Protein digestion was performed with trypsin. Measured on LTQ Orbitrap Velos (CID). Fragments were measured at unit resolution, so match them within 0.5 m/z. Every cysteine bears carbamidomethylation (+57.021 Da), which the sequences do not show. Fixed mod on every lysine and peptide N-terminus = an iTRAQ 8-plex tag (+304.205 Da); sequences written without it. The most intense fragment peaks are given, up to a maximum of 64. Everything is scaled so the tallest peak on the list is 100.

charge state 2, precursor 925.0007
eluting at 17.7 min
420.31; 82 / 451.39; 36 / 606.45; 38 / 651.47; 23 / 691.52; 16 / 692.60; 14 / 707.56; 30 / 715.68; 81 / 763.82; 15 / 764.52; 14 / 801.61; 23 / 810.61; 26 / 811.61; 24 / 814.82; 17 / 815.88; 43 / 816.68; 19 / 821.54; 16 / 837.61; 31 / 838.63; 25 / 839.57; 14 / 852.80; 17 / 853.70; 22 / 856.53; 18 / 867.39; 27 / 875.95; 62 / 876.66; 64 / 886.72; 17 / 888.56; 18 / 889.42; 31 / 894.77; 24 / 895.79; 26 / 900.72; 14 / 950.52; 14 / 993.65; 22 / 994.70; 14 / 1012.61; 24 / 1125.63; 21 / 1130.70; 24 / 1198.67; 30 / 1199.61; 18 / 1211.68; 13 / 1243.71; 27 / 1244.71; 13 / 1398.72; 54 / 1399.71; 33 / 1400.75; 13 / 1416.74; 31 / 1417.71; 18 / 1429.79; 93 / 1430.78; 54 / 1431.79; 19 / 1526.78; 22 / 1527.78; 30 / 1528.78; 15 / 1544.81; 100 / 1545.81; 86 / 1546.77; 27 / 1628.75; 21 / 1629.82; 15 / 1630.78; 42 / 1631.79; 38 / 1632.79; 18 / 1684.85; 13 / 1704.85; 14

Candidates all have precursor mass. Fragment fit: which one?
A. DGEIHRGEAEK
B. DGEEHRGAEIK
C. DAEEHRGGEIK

A

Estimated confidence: 99%
Ions assigned:
420.31 b1
451.39 y1
606.45 b3
651.47 y3
715.68 y10^2
837.61 y5
856.53 b5
993.65 y6
994.70 y6 M+1
1012.61 b6
1130.70 y7
1198.67 b8
1199.61 b8 M+1
1243.71 y8
1244.71 y8 M+1
1398.72 b10
1399.71 b10 M+1
1429.79 y10
1430.78 y10 M+1